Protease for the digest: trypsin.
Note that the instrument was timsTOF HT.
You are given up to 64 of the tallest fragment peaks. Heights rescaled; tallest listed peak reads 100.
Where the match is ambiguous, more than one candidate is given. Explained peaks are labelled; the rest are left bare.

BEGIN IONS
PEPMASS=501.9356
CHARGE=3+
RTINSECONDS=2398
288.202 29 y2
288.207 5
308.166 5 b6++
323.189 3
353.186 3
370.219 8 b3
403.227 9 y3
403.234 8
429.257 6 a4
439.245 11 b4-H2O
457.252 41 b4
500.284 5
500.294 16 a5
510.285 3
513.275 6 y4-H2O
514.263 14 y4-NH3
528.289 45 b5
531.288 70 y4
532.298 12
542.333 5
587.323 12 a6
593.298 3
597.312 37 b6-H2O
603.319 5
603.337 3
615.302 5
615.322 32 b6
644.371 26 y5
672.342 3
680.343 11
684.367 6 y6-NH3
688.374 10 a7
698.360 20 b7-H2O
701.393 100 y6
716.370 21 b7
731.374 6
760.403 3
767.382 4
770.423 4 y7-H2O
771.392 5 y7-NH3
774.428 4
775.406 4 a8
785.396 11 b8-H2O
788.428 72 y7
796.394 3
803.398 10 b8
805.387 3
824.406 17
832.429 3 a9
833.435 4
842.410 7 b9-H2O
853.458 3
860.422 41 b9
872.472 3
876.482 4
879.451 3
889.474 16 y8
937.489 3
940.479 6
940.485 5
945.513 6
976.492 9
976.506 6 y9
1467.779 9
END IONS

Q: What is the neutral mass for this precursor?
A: 1502.785 Da, found by subtracting 1.00728 from the m/z and multiplying the difference by 3.

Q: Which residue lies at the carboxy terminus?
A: Arginine (R).

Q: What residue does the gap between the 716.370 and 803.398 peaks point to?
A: Observed 87.028, residue mass 87.032, matched to serine (S).

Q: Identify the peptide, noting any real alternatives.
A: RVNSASTSGLQDLR, 99%